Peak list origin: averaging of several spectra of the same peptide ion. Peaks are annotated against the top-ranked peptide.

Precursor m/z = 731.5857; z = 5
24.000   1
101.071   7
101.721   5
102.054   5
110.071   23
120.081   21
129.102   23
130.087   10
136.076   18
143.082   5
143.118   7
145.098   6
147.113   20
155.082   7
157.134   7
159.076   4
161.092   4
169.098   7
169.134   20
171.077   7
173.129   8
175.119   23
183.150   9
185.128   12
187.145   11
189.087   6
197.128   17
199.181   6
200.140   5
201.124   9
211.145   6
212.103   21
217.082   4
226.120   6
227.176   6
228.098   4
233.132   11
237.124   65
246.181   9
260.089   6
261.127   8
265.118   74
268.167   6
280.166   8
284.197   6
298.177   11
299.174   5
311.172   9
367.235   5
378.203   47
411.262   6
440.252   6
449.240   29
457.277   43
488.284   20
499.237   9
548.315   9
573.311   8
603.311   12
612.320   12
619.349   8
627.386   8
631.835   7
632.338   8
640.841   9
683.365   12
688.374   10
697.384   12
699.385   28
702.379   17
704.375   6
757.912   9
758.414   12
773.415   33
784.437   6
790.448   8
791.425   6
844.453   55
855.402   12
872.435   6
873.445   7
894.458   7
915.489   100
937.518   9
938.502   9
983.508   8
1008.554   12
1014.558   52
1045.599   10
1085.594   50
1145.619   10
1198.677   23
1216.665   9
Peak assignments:
y1	147.113
y2	246.181
y4	457.277
y6	627.386
y7	790.448
y8	937.518
y9	1008.554
y10	1145.619
y10 2+	573.311
y11	1216.665
y15 2+	757.912
y18 2+	894.458
b2	261.127
b4	499.237
b5	612.320
b6	683.365
b8	855.402
b9	983.508
b12 2+	640.841
b13 2+	697.384
y1-H2O	129.102
y1-NH3	130.087
y4-NH3	440.252
y7-NH3	773.415
b2-CH4SO	197.128
b3-CH4SO	298.177
b5-CH4SO	548.315
b12-H2O 2+	631.835
b13-H2O 2+	688.374
a2	233.132
int SGD	260.089
int GLP	268.167
int GAAV	299.174
int PNV	311.172
int PVTI	411.262
imm H	110.071
imm F	120.081
imm Y	136.076
b12-H2O 2+ iso1	632.338
y15 2+ iso1	758.414
Ranking:
1. M[+15.9949]LTHIAGDKPVTILTATSGDTGAAVAHAFYGLPNVK 0.99
Molecular formula: C163H261N43O50S
Monoisotopic mass: 3652.8923 Da
Cleavages seen: 19 of 35
Species: Escherichia coli
Residues the ladder does not order: M1-L2, T3-H4, G7-D8, P10-T12, L14-S18, G19-T21, G22-V25, G31-L32, P33-N34

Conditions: Sampled organism(s): Escherichia coli. Note that fragmentation was by HCD.